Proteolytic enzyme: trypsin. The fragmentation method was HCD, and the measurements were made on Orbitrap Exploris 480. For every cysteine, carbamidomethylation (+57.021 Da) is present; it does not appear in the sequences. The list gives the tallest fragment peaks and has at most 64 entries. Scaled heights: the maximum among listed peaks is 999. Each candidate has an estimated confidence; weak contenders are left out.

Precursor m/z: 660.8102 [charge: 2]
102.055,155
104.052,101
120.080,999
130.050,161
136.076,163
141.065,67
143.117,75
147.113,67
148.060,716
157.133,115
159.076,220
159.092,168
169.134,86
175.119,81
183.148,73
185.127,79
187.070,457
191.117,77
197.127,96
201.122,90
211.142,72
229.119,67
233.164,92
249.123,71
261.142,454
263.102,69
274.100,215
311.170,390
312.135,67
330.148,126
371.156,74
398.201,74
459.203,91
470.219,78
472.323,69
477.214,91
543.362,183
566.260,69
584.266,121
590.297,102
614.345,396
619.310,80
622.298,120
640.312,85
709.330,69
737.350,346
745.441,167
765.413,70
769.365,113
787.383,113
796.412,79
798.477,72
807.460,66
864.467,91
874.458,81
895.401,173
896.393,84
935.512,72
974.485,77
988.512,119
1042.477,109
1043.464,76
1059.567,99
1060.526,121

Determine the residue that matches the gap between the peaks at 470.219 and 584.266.
The spacing comes out at 114.047. That corresponds to asparagine (N), residue mass 114.043.

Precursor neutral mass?
In daltons, 1319.606, from (m/z − 1.00728) × 2.

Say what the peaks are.
148.060 -> y1 +E; 261.142 -> y2 +L; 640.312 -> y5 +MTF; 737.350 -> y6 +P; 187.070 -> b2 +DA; 274.100 -> b3 +S; 371.156 -> b4 +P; 470.219 -> b5 +V; 584.266 -> b6 +N; 130.050 -> y1-H2O; 622.298 -> y5-H2O; 566.260 -> b6-H2O; 895.401 -> b9-H2O; 896.393 -> b9-NH3; 1042.477 -> b10-H2O; 1043.464 -> b10-NH3; 159.076 -> a2; 169.134 -> int. PV-CO; 197.127 -> int. PV; 249.123 -> int. TF; 311.170 -> int. PVN; 312.135 -> int. PMT-H2O; 330.148 -> int. PMT; 398.201 -> int. SPVN; 477.214 -> int. PMTF; 590.297 -> int. PMTFL; 102.055 -> immonium E; 104.052 -> immonium M; 120.080 -> immonium F

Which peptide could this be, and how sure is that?
1. DASPVNPMTFLE | 99%

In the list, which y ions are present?
y1, y2, y5 and y6.

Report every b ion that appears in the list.
b2, b3, b4, b5 and b6.

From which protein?
Peptidase (RL2052, Q1MHL9, Rhizobium johnstonii), residues 531 to 542; the same sequence is also encoded elsewhere (other genes: 17).

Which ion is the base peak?
m/z 120.080 is due to immonium F, that is, the immonium ion of phenylalanine.